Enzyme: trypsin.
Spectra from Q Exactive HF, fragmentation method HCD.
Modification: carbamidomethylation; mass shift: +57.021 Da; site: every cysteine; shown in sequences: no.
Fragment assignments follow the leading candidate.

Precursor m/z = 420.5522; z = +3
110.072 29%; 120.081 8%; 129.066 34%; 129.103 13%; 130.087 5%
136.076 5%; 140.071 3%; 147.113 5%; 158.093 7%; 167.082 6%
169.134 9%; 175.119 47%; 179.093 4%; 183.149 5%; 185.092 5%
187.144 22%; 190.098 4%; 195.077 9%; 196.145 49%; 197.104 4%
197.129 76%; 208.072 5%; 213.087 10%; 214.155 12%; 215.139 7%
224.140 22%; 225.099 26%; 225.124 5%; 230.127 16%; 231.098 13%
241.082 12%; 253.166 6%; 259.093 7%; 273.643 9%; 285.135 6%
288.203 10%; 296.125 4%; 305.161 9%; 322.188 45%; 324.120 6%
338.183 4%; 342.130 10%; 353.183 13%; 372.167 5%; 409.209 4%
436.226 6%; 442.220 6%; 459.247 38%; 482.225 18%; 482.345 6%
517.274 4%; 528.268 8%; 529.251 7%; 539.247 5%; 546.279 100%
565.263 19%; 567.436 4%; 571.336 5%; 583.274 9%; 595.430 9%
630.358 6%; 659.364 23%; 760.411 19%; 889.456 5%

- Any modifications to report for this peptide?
  No, none.

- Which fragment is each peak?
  {"110.072": "immonium H", "120.081": "immonium F", "158.093": "y1-NH3", "175.119": "y1", "187.144": "internal-TL-CO", "197.104": "internal-SH-CO", "197.129": "internal-TL-H2O", "213.087": "internal-ET-H2O", "214.155": "a2", "215.139": "internal-TL", "224.140": "b2-H2O", "225.099": "internal-SH", "225.124": "b2-NH3", "230.127": "y3(2+)", "231.098": "internal-ET", "241.082": "internal-EE-H2O", "259.093": "internal-EE", "273.643": "y4(2+)", "285.135": "internal-HF", "305.161": "y2-NH3", "322.188": "y2", "338.183": "internal-LSH", "353.183": "b3-H2O", "372.167": "internal-SHF", "436.226": "y7-H2O(2+)", "442.220": "y3-NH3", "459.247": "y3", "482.225": "b4-H2O", "528.268": "y4-H2O", "529.251": "y4-NH3", "546.279": "y4", "583.274": "b5-H2O", "659.364": "y5", "760.411": "y6", "889.456": "y7"}

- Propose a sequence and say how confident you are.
  QIEETLSHFR, confident

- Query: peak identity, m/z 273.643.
  The ion observed at m/z 273.643 is y4(2+). It represents the last 4 residues (SHFR), charge 2+.

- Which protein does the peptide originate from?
  Hexokinase-1 (Hk1, P17710), residues 525 to 534.